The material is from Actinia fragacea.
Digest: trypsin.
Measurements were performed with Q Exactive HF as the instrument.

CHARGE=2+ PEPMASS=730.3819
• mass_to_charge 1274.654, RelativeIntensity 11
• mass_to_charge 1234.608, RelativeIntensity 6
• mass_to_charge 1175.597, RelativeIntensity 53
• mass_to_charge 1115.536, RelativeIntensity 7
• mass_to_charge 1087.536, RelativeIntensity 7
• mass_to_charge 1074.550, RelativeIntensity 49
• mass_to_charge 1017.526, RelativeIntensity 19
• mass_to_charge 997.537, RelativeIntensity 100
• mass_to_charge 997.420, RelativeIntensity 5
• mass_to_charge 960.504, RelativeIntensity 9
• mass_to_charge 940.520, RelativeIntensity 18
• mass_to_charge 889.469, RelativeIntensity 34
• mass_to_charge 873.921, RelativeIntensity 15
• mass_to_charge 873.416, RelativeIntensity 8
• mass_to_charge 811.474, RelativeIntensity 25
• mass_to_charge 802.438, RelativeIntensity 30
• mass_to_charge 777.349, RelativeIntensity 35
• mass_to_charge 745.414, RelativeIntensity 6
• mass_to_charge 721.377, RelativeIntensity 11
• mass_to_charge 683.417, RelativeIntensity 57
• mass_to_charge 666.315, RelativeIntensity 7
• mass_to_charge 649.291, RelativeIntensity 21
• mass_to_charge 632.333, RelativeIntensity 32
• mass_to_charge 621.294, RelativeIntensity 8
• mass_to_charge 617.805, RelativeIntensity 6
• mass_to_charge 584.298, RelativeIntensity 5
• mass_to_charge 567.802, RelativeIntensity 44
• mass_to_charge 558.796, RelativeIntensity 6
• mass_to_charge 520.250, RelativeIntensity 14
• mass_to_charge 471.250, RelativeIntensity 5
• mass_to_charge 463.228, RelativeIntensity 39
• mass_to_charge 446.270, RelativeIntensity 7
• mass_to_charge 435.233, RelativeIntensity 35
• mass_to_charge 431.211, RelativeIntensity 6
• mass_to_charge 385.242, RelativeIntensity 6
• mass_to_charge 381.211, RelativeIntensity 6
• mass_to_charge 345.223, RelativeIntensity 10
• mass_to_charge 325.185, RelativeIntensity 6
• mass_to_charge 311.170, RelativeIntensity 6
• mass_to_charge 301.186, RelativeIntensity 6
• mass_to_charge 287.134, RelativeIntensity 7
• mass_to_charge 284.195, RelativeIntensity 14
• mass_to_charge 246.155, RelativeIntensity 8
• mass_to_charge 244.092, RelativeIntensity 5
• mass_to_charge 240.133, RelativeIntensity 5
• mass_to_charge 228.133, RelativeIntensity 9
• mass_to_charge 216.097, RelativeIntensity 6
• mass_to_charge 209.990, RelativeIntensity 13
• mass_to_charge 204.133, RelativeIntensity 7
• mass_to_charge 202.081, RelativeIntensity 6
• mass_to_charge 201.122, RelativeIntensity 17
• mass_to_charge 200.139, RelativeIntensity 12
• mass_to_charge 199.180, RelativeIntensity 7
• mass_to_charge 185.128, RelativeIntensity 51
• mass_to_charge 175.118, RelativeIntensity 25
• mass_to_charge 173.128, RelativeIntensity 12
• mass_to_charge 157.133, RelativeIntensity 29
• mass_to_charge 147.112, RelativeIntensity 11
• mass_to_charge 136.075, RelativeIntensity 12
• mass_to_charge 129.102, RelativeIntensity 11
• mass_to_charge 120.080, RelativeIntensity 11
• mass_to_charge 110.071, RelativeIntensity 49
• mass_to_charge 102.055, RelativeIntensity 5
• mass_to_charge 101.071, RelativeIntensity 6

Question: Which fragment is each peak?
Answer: {"y1": 175.118, "y2": 246.155, "y3": 345.223, "y6": 683.417, "y7": 811.474, "y8": 940.520, "y9": 997.537, "y10²⁺": 567.802, "b4": 463.228, "b5": 520.250, "b6": 649.291, "b7": 777.349, "b10": 1115.536, "y10-H2O²⁺": 558.796, "a4": 435.233, "a6": 621.294, "precursor-H2O²⁺": 721.377, "internal QV-CO": 200.139, "internal QV": 228.133, "imm Q": 101.071, "imm E": 102.055, "imm H": 110.071}

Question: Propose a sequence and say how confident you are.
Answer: (-17.03)-QTLHGEQPLQVAR (prob. 90%)

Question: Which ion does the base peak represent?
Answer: At m/z 997.537: y9, corresponding to the last 9 residues (GEQPLQVAR), charge 1+.

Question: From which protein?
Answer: 26S proteasome regulatory subunit 7 (LOC116293885, A0A6P8HXC7, Actinia tenebrosa), residues 86 to 98.

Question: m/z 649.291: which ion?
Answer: At m/z 649.291 the ion is b6, which denotes the first 6 residues (QTLHGE), charge 1+.